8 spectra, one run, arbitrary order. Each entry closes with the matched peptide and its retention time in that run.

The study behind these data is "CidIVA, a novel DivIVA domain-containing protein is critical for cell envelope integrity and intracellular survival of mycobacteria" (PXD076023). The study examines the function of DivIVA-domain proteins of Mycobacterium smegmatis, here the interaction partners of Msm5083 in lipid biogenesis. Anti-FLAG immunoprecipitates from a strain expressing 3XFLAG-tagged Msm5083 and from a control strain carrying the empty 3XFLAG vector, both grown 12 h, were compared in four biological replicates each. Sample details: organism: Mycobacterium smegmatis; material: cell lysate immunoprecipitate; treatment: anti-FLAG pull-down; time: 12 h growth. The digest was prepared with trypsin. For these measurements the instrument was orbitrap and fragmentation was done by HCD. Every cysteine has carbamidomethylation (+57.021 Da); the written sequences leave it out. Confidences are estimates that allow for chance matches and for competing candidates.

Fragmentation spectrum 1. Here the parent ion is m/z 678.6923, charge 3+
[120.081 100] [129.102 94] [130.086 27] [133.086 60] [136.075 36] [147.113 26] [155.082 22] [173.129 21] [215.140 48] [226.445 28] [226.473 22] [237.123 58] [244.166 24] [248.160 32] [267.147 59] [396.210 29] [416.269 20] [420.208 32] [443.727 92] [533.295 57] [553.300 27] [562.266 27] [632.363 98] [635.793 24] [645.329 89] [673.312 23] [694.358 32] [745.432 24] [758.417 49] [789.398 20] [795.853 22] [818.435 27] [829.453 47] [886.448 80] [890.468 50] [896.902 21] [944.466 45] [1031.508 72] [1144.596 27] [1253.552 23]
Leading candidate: TYKPFGPVLSDAINDQLR (firm)
Marked peaks:
[120.081 100][imm F] [129.102 94][unknown] [130.086 27][unknown] [133.086 60][unknown] [136.075 36][imm Y] [147.113 26][unknown] [155.082 22][unknown] [173.129 21][unknown] [215.140 48][unknown] [226.445 28][unknown] [226.473 22][unknown] [237.123 58][a2] [244.166 24][unknown] [248.160 32][unknown] [267.147 59][unknown] [396.210 29][b7++] [416.269 20][y3] [420.208 32][unknown] [443.727 92][unknown] [533.295 57][unknown] [553.300 27][unknown] [562.266 27][unknown] [632.363 98][unknown] [635.793 24][unknown] [645.329 89][y5] [673.312 23][unknown] [694.358 32][b6] [745.432 24][unknown] [758.417 49][y6] [789.398 20][unknown] [795.853 22][unknown] [818.435 27][unknown] [829.453 47][y7] [886.448 80][unknown] [890.468 50][b8] [896.902 21][unknown] [944.466 45][y8] [1031.508 72][y9] [1144.596 27][y10] [1253.552 23][unknown]
RT: 44.3 min

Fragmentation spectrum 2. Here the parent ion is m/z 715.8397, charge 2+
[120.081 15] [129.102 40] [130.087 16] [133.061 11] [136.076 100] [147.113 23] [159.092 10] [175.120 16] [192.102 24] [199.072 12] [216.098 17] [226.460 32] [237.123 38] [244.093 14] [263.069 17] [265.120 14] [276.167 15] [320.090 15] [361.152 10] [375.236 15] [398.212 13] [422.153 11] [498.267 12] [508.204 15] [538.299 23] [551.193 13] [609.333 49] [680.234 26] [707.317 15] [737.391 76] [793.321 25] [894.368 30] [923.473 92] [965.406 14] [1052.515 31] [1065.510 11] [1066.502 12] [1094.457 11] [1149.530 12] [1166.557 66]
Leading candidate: YTNEWQAYVTR (firm)
Marked peaks:
[120.081 15][unknown] [129.102 40][unknown] [130.087 16][unknown] [133.061 11][unknown] [136.076 100][imm Y] [147.113 23][unknown] [159.092 10][imm W] [175.120 16][y1] [192.102 24][unknown] [199.072 12][unknown] [216.098 17][internal TN] [226.460 32][unknown] [237.123 38][a2] [244.093 14][internal NE] [263.069 17][unknown] [265.120 14][b2] [276.167 15][y2] [320.090 15][unknown] [361.152 10][b3-H2O] [375.236 15][y3] [398.212 13][unknown] [422.153 11][unknown] [498.267 12][unknown] [508.204 15][b4] [538.299 23][y4] [551.193 13][unknown] [609.333 49][y5] [680.234 26][unknown] [707.317 15][precursor-NH3++] [737.391 76][y6] [793.321 25][unknown] [894.368 30][unknown] [923.473 92][y7] [965.406 14][unknown] [1052.515 31][y8] [1065.510 11][unknown] [1066.502 12][unknown] [1094.457 11][unknown] [1149.530 12][y9-NH3] [1166.557 66][y9]
RT: 34.2 min

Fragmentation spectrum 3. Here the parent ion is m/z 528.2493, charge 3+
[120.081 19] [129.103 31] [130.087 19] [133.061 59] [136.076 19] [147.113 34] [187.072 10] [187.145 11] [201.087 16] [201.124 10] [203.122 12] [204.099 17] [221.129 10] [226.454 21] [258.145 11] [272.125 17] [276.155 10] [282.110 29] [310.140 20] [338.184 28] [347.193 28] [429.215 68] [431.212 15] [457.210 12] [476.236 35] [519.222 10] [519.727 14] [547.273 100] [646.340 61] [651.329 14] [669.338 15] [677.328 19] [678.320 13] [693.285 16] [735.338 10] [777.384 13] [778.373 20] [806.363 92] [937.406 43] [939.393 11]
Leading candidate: LDRYEEMVAEAEK (firm)
Marked peaks:
[120.081 19][unknown] [129.103 31][y1-H2O] [130.087 19][y1-NH3] [133.061 59][unknown] [136.076 19][imm Y] [147.113 34][y1] [187.072 10][unknown] [187.145 11][unknown] [201.087 16][internal AE] [201.124 10][a2] [203.122 12][unknown] [204.099 17][unknown] [221.129 10][unknown] [226.454 21][unknown] [258.145 11][y2-H2O] [272.125 17][internal AEA] [276.155 10][y2] [282.110 29][unknown] [310.140 20][unknown] [338.184 28][unknown] [347.193 28][y3] [429.215 68][unknown] [431.212 15][unknown] [457.210 12][unknown] [476.236 35][y4] [519.222 10][unknown] [519.727 14][unknown] [547.273 100][y5] [646.340 61][y6] [651.329 14][unknown] [669.338 15][unknown] [677.328 19][b5] [678.320 13][unknown] [693.285 16][unknown] [735.338 10][y12++] [777.384 13][y7] [778.373 20][a6] [806.363 92][b6] [937.406 43][b7] [939.393 11][unknown]
RT: 29.5 min

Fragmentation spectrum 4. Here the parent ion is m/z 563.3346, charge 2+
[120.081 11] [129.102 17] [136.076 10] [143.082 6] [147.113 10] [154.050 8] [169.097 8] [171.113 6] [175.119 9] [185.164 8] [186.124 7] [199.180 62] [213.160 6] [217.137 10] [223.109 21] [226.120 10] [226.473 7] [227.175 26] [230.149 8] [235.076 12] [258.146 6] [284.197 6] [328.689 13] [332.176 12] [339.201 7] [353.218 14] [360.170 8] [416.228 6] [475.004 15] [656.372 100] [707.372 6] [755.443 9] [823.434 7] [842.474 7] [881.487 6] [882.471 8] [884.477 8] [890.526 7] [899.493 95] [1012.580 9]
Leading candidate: LLGSVPAEIAR (firm)
Marked peaks:
[120.081 11][unknown] [129.102 17][unknown] [136.076 10][unknown] [143.082 6][unknown] [147.113 10][unknown] [154.050 8][unknown] [169.097 8][internal PA] [171.113 6][internal LG] [175.119 9][y1] [185.164 8][unknown] [186.124 7][unknown] [199.180 62][a2] [213.160 6][unknown] [217.137 10][unknown] [223.109 21][unknown] [226.120 10][unknown] [226.473 7][unknown] [227.175 26][b2] [230.149 8][unknown] [235.076 12][unknown] [258.146 6][internal LGS] [284.197 6][b3] [328.689 13][y6++] [332.176 12][unknown] [339.201 7][unknown] [353.218 14][b4-H2O] [360.170 8][unknown] [416.228 6][unknown] [475.004 15][unknown] [656.372 100][y6] [707.372 6][unknown] [755.443 9][y7] [823.434 7][unknown] [842.474 7][y8] [881.487 6][y9-H2O] [882.471 8][y9-NH3] [884.477 8][unknown] [890.526 7][unknown] [899.493 95][y9] [1012.580 9][y10]
RT: 33.5 min

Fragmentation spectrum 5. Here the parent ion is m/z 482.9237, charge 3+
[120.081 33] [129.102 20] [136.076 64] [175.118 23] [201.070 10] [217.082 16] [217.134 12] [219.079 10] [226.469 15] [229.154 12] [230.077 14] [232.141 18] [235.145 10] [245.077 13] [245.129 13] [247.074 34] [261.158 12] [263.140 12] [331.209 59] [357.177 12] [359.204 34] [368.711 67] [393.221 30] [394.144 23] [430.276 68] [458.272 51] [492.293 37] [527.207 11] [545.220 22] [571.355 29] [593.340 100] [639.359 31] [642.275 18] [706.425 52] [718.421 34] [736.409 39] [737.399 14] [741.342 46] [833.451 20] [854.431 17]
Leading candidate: DEGKDPVLYVVGR (firm)
Marked peaks:
[120.081 33][unknown] [129.102 20][unknown] [136.076 64][imm Y] [175.118 23][y1] [201.070 10][unknown] [217.082 16][a2] [217.134 12][unknown] [219.079 10][unknown] [226.469 15][unknown] [229.154 12][unknown] [230.077 14][unknown] [232.141 18][y2] [235.145 10][internal YV-CO] [245.077 13][b2] [245.129 13][unknown] [247.074 34][unknown] [261.158 12][unknown] [263.140 12][internal YV] [331.209 59][y3] [357.177 12][unknown] [359.204 34][unknown] [368.711 67][unknown] [393.221 30][unknown] [394.144 23][unknown] [430.276 68][y4] [458.272 51][unknown] [492.293 37][unknown] [527.207 11][b5-H2O] [545.220 22][b5] [571.355 29][unknown] [593.340 100][y5] [639.359 31][unknown] [642.275 18][b6] [706.425 52][y6] [718.421 34][unknown] [736.409 39][unknown] [737.399 14][unknown] [741.342 46][b7] [833.451 20][unknown] [854.431 17][b8]
Likely interfering peptide: MDFIVPSR/2 at m/z 482.75, with b2 247.074, y3 359.204, b3 394.144, y4 458.272, y5 571.355, y6 718.421, y7 833.451
RT: 34.1 min

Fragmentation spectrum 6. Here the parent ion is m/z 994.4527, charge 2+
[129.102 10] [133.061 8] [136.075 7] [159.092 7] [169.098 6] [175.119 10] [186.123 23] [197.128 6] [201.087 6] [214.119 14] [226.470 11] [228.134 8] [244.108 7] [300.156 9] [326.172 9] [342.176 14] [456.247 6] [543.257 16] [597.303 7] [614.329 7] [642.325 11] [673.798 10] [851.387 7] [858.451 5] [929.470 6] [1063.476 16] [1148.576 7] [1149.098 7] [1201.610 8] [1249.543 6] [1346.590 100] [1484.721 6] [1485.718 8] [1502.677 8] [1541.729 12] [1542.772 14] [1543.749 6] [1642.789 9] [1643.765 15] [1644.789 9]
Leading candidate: AEVWGVPGEPDESITMDR (firm)
Marked peaks:
[129.102 10][unknown] [133.061 8][unknown] [136.075 7][unknown] [159.092 7][imm W] [169.098 6][unknown] [175.119 10][y1] [186.123 23][unknown] [197.128 6][internal VP] [201.087 6][b2] [214.119 14][unknown] [226.470 11][unknown] [228.134 8][unknown] [244.108 7][internal WG] [300.156 9][b3] [326.172 9][unknown] [342.176 14][unknown] [456.247 6][unknown] [543.257 16][b5] [597.303 7][unknown] [614.329 7][a6] [642.325 11][b6] [673.798 10][y12++] [851.387 7][y7] [858.451 5][unknown] [929.470 6][unknown] [1063.476 16][y9] [1148.576 7][unknown] [1149.098 7][unknown] [1201.610 8][unknown] [1249.543 6][y11] [1346.590 100][y12] [1484.721 6][unknown] [1485.718 8][unknown] [1502.677 8][y14] [1541.729 12][unknown] [1542.772 14][unknown] [1543.749 6][unknown] [1642.789 9][unknown] [1643.765 15][unknown] [1644.789 9][unknown]
RT: 42.5 min

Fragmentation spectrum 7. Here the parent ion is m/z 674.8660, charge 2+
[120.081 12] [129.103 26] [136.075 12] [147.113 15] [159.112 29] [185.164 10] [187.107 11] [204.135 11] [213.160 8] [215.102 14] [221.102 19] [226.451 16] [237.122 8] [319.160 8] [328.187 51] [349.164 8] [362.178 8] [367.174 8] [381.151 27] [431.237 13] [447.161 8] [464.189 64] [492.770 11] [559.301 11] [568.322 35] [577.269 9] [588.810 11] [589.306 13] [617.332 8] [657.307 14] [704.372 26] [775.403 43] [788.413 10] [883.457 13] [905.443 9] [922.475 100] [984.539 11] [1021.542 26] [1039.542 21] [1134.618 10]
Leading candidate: VDLVFASNSQLR (firm)
Marked peaks:
[120.081 12][imm F] [129.103 26][unknown] [136.075 12][unknown] [147.113 15][unknown] [159.112 29][unknown] [185.164 10][internal LV-CO] [187.107 11][a2] [204.135 11][unknown] [213.160 8][internal LV] [215.102 14][b2] [221.102 19][unknown] [226.451 16][unknown] [237.122 8][unknown] [319.160 8][unknown] [328.187 51][b3] [349.164 8][unknown] [362.178 8][unknown] [367.174 8][unknown] [381.151 27][unknown] [431.237 13][unknown] [447.161 8][unknown] [464.189 64][unknown] [492.770 11][unknown] [559.301 11][y10-NH3++] [568.322 35][unknown] [577.269 9][unknown] [588.810 11][unknown] [589.306 13][unknown] [617.332 8][y5] [657.307 14][unknown] [704.372 26][y6] [775.403 43][y7] [788.413 10][unknown] [883.457 13][unknown] [905.443 9][y8-NH3] [922.475 100][y8] [984.539 11][unknown] [1021.542 26][y9] [1039.542 21][unknown] [1134.618 10][y10]
RT: 37.8 min

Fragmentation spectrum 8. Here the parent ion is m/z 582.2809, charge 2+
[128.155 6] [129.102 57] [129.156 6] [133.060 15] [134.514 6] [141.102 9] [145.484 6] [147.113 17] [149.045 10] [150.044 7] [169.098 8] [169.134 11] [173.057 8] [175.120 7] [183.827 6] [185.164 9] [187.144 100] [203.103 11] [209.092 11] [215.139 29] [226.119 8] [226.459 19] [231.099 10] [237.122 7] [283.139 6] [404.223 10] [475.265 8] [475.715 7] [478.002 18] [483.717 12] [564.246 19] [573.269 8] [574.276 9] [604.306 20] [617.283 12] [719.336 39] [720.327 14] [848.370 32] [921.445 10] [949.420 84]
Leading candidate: TLTEDEASAAR (firm)
Marked peaks:
[128.155 6][unknown] [129.102 57][unknown] [129.156 6][unknown] [133.060 15][unknown] [134.514 6][unknown] [141.102 9][unknown] [145.484 6][unknown] [147.113 17][unknown] [149.045 10][unknown] [150.044 7][unknown] [169.098 8][unknown] [169.134 11][unknown] [173.057 8][unknown] [175.120 7][y1] [183.827 6][unknown] [185.164 9][unknown] [187.144 100][a2] [203.103 11][internal TE-CO] [209.092 11][unknown] [215.139 29][b2] [226.119 8][unknown] [226.459 19][unknown] [231.099 10][internal TE] [237.122 7][unknown] [283.139 6][unknown] [404.223 10][y4] [475.265 8][y5] [475.715 7][unknown] [478.002 18][unknown] [483.717 12][unknown] [564.246 19][unknown] [573.269 8][precursor-H2O++] [574.276 9][unknown] [604.306 20][y6] [617.283 12][unknown] [719.336 39][y7] [720.327 14][unknown] [848.370 32][y8] [921.445 10][unknown] [949.420 84][y9]
RT: 11.3 min